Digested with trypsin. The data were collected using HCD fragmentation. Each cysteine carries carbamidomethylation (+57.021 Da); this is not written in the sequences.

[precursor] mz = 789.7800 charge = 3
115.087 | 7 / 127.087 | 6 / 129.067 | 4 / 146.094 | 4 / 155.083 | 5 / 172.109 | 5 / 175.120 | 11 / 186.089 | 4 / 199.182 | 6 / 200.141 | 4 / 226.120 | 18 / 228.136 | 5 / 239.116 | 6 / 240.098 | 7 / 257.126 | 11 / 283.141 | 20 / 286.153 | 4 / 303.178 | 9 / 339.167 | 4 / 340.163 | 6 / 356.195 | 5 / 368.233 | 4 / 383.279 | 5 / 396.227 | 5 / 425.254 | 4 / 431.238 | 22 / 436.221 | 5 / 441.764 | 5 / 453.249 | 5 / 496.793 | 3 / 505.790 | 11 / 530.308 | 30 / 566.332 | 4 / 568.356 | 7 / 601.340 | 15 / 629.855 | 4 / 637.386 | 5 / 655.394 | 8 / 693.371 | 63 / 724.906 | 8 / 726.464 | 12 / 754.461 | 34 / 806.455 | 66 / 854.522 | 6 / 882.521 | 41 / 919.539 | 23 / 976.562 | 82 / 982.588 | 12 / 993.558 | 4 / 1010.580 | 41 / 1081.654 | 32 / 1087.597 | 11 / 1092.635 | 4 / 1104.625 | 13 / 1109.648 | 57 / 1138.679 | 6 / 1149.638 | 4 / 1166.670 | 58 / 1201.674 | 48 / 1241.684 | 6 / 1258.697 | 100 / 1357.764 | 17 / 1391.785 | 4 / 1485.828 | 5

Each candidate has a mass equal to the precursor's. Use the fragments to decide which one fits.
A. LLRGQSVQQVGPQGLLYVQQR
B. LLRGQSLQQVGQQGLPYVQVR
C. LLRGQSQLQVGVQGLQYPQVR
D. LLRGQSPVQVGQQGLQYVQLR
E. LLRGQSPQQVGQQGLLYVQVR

Answer: A
Matched b and y ions by option: 27 for A, 5 for B, 4 for C, 10 for D and 4 for E.

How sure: 0.99
Peak annotations: internal GP-CO 127.087, internal GP 155.083, y1 175.120, internal GQ 186.089, a2 199.182, internal VQ-CO 200.141, internal PQ 226.120, internal VQ 228.136, internal QQ 257.126, internal GPQ 283.141, y2-NH3 286.153, y2 303.178, internal GPQG 340.163, internal VQQ 356.195, b3 383.279, internal PQGL 396.227, y3 431.238, b8^2 441.764, b9-H2O^2 496.793, b9^2 505.790, y4 530.308, b5 568.356, y10^2 601.340, y11^2 629.855, b6-H2O 637.386, b6 655.394, y5 693.371, b14^2 724.906, a7 726.464, b7 754.461, y6 806.455, a8 854.522, b8 882.521, y7 919.539, y8 976.562, a9 982.588, b9-NH3 993.558, b9 1010.580, a10 1081.654, y9-NH3 1087.597, y9 1104.625, b10 1109.648, a11 1138.679, b11-NH3 1149.638, b11 1166.670, y10 1201.674, y11 1258.697, y12 1357.764, b13 1391.785, y13 1485.828